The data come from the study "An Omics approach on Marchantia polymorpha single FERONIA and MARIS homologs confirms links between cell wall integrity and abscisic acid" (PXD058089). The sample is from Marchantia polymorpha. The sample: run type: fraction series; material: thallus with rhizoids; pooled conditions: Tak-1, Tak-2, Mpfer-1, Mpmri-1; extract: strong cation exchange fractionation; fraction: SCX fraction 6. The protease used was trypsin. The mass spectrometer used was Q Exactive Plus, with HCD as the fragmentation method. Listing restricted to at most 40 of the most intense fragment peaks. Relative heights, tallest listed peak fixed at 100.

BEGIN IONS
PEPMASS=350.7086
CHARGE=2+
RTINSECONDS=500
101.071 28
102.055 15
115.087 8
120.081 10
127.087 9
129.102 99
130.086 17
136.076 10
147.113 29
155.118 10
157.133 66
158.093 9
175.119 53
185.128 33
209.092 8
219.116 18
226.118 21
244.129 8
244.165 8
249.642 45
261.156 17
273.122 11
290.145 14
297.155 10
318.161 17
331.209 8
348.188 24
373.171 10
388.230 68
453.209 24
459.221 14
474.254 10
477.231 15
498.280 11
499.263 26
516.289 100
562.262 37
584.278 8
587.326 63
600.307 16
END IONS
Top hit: LAQGGVR, probability 0.99
Modified residues: none
Calculated mass: 699.4028 Da
Mass error: -0.2 ppm
Intensity explained: 45%
Backbone bonds with an ion: 5 of 6
Labelled peaks: imm(Q) at 101.071 | a2 at 157.133 | y1-NH3 at 158.093 | y1 at 175.119 | b2 at 185.128 | y3 at 331.209 | y4 at 388.230 | y5-NH3 at 499.263 | y5 at 516.289 | y6 at 587.326